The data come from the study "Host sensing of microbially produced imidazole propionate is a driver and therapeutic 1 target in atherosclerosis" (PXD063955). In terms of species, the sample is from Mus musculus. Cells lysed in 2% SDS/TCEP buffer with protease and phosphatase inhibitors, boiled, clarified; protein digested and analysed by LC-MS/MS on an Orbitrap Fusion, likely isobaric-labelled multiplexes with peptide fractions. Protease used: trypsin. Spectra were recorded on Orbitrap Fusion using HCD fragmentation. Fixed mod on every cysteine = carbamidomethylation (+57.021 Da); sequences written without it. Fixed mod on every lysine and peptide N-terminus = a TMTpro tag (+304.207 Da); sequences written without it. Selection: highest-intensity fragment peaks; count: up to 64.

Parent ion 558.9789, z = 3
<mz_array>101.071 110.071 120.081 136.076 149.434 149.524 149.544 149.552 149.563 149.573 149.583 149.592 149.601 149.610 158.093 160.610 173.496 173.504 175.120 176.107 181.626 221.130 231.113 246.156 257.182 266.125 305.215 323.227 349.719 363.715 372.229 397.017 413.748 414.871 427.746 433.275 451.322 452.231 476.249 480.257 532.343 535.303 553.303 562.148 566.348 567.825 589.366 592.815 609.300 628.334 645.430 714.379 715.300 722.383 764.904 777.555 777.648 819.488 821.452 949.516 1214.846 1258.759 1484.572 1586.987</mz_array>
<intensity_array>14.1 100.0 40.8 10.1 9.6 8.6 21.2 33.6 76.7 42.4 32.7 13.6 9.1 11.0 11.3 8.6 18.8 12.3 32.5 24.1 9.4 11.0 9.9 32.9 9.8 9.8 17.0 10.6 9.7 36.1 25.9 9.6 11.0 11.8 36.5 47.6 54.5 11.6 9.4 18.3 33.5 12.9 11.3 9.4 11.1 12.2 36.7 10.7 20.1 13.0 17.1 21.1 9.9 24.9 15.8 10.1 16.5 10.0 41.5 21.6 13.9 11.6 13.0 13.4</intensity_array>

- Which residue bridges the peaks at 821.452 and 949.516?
  Measured gap 128.064 versus residue mass 128.059: a match to glutamine (Q).

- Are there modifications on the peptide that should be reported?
  No, none.

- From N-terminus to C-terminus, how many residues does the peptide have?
  A total of 12 residues.

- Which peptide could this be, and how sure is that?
  QVGHQVLEAYAR, high

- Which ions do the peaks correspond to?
  101.071 = immonium Q, 110.071 = immonium H, 136.076 = immonium Y, 158.093 = y1-NH3, 175.120 = y1, 246.156 = y2, 305.215 = intact tag, 363.715 = b4(2+), 427.746 = b5(2+), 433.275 = b1, 480.257 = y4, 532.343 = b2, 553.303 = precursor-NH3(3+), 589.366 = b3, 609.300 = y5, 722.383 = y6, 821.452 = y7, 949.516 = y8

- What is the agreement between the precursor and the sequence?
  The expected m/z is 558.9797, making the error -1.5 ppm.

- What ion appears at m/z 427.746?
  mz=427.746; ion=b5(2+); description=the first 5 residues (QVGHQ), charge 2+